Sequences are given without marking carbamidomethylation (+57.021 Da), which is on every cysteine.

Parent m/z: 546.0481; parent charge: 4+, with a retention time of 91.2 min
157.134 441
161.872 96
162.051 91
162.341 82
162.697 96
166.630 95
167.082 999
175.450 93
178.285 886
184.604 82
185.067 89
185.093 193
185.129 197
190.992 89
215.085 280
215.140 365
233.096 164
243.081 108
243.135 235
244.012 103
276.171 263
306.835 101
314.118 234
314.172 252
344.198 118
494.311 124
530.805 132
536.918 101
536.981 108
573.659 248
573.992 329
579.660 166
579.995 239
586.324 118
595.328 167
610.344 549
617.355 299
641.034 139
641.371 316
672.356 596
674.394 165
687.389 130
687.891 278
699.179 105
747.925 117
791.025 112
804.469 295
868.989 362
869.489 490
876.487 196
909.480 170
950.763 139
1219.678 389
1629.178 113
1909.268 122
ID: EMALELFKPFVMKELVEK
Est. probability: 0.90
Elemental formula: C102H165N21O27S2 | Error: +0.4 ppm | Bond coverage: 8 of 17 | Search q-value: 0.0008 | Precursor neutral mass: 2180.163 Da
Peak annotations:
y10^2+	610.344
y14^2+ 13C	869.489
y10	1219.678
y14^2+	868.989
y16^3+ 13C	641.371
y5	617.355
y13^2+	804.469
internal ALE	314.172
y14^3+ 13C	579.995
b3-H2O	314.118
y7	876.487
y14^3+	579.660
y11^2+	674.394
a2	233.096
y16^3+	641.034
internal PFV	344.198
y12^2+	747.925
b2-H2O	243.081

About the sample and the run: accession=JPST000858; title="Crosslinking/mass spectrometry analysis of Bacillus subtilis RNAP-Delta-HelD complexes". Sulfo-SDA photo-crosslinking, SDS-PAGE band excision, in-gel digestion, StageTip desalting; 10% injected directly, 90% SEC-fractionated (Superdex Peptide); C18 nanoLC, Orbitrap Fusion Lumos DDA, HCD, charge 3-7+. Sample details: organism: Bacillus subtilis; material: purified RNA polymerase complex; genotype: RNAP from helD and rpoE (delta) deletion strain; treatment: HelD added; extract: unfractionated digest (10%). Proteolysis: trypsin. The spectra were recorded on Orbitrap Fusion Lumos.